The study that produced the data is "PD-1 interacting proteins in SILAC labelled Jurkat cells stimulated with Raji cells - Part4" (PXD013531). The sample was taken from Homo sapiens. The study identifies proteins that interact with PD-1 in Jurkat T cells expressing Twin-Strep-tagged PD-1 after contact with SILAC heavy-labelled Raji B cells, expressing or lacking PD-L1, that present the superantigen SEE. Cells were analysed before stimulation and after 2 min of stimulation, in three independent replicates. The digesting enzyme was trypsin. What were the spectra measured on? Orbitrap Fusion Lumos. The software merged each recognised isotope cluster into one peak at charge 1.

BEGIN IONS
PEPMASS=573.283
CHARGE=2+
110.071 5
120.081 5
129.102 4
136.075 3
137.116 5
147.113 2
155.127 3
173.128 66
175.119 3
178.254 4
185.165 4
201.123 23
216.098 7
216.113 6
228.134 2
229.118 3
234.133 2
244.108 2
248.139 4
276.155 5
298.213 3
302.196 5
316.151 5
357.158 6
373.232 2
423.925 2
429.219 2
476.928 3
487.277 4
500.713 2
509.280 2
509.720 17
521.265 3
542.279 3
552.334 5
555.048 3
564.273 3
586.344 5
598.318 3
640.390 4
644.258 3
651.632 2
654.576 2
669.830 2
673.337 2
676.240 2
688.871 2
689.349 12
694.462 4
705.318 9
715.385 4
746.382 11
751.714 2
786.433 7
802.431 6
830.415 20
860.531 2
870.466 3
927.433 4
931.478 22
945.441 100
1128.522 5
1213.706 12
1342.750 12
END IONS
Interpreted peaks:
155.127 y1
302.196 y2
373.232 y3
487.277 y4
586.344 y5
715.385 y6
830.415 y7
945.441 y8
201.123 b2
316.151 b3
137.116 y1-H2O
927.433 y8-H2O
173.128 a2
564.273 precursor-H2O^2
229.118 int LD
120.081 immonium F
Possible peptides:
* SLDDEVNAFK(+8.01) | 99%
Chemical formula: C43[13C]6H76N10[15N]2O19; Explained intensity: 52%; Bonds covered: 8 of 9; Protein: Septin-6 (SEPTIN6, Q14141); Neutral mass: 1144.551 Da; Order not shown by the fragments: S1-L2